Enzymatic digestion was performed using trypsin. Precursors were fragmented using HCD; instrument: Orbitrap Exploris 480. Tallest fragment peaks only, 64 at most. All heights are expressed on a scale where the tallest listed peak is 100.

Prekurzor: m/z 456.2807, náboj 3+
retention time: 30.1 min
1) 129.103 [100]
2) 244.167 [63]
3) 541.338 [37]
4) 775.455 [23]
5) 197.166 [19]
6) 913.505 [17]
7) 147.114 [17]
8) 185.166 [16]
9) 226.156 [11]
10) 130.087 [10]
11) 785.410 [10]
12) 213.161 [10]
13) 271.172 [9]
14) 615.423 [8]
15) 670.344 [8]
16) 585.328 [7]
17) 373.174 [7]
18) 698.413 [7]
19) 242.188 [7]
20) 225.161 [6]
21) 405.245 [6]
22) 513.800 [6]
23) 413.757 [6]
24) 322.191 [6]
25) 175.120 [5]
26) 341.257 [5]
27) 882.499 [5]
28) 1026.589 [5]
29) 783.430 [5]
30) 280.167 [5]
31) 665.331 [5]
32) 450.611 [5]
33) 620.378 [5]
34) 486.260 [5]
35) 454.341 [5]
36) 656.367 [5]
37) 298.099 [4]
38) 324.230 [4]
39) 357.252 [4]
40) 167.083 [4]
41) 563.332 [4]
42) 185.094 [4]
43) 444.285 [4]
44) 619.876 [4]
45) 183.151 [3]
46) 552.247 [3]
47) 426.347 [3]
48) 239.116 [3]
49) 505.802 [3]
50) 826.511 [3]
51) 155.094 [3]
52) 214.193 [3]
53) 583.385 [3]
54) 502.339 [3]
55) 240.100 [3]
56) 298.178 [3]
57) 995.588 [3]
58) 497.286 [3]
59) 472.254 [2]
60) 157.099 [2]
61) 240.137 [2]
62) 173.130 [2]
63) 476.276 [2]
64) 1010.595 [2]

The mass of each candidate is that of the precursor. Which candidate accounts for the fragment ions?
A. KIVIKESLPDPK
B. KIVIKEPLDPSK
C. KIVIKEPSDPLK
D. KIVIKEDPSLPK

The answer is KIVIKEDPSLPK, option D.

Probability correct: 0.99
Peaks accounted for:
129.103: y1-H2O
244.167: y2
541.338: y5
913.505: y8
147.114: y1
185.166: int IV-CO
226.156: y2-H2O
130.087: y1-NH3
785.410: y7
213.161: int IV
271.172: y5²⁺
373.174: int KED
242.188: b2
225.161: b2-NH3
405.245: b7-NH3²⁺
513.800: y9²⁺
413.757: b7²⁺
341.257: b3
1026.589: y9
280.167: int PSL-H2O
450.611: precursor-NH3³⁺
620.378: y11²⁺ M+1
486.260: int IKED
454.341: b4
656.367: y6
324.230: b3-NH3
357.252: y3
167.083: int PS-H2O
563.332: y10²⁺
185.094: int PS
444.285: y4
619.876: y11²⁺
426.347: a4
505.802: b9²⁺
826.511: b7
214.193: a2
298.178: int PSL
497.286: b9-NH3²⁺
157.099: int PS-CO
1010.595: b9